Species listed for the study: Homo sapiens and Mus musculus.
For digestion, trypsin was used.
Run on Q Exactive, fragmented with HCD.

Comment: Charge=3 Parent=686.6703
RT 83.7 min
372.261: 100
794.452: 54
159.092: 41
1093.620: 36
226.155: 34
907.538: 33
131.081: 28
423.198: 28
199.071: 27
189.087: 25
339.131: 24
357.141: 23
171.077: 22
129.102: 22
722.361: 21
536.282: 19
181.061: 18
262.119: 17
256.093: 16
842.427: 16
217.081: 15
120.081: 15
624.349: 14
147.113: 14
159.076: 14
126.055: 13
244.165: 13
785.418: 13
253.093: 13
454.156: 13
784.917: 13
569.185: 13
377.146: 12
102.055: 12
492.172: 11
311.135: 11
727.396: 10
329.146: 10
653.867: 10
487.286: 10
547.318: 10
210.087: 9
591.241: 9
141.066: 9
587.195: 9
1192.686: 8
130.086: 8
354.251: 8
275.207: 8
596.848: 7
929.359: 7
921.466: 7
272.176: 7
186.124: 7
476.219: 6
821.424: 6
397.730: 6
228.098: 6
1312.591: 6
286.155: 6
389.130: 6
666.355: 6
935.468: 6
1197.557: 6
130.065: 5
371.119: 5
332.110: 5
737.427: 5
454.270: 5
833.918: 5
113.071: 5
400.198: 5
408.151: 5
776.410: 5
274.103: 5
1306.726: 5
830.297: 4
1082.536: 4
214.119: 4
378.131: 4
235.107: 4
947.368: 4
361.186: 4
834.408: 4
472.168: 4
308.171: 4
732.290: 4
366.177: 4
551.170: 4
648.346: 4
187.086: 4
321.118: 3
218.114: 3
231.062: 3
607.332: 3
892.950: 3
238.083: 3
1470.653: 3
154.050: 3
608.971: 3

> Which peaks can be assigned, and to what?
372.261: y_3, 794.452: y_7, 159.092: Imm-W, 1093.620: y_9, 226.155: int PK, 907.538: y_8, 131.081: int GT-CO, 423.198: int GLHD, 199.071: b_2-H2O, 189.087: a_2, 357.141: b_4-H2O, 129.102: y_1-H2O, 262.119: int FN, 256.093: b_3-H2O, 842.427: y_14++, 217.081: b_2, 120.081: Imm-F, 624.349: y_5, 147.113: y_1, 159.076: int GT, 785.418: y_13++ isotope, 253.093: int HD, 784.917: y_13++, 377.146: int DFN, 102.055: a_1, 492.172: int DDFN, 727.396: y_12++, 653.867: y_11++, 487.286: y_4, 547.318: y_9++, 141.066: int GT-H2O, 587.195: b_6-H2O, 1192.686: y_10, 130.086: y_1-NH3, 354.251: y_3-H2O, 275.207: y_2, 596.848: y_10++, 921.466: y_16++, 186.124: int NV-CO, 397.730: y_7++, 286.155: int VW, 389.130: int GTDD, 332.110: int TDD, 737.427: y_6, 454.270: y_8++, 833.918: y_14-NH3++, 400.198: int NVW, 776.410: y_13-NH3++, 274.103: b_3, 1306.726: y_11, 214.119: int NV, 378.131: int DDF, 947.368: b_9-H2O, 361.186: int FNV, 472.168: b_5-H2O, 308.171: int GLH, 366.177: int LHD, 231.062: int DD, 892.950: y_15++

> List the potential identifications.
ESGTDDFNVWIGLHDPKK
Confidence in the match: almost certain, 99%

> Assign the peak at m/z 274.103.
You are looking at b_3 at m/z 274.103, which corresponds to the first 3 residues (ESG), charge 1+.

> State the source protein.
Lithostathine-1-alpha (REG1A, P05451, Homo sapiens), residues 90 to 107.

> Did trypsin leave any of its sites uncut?
1, C-terminal to K17.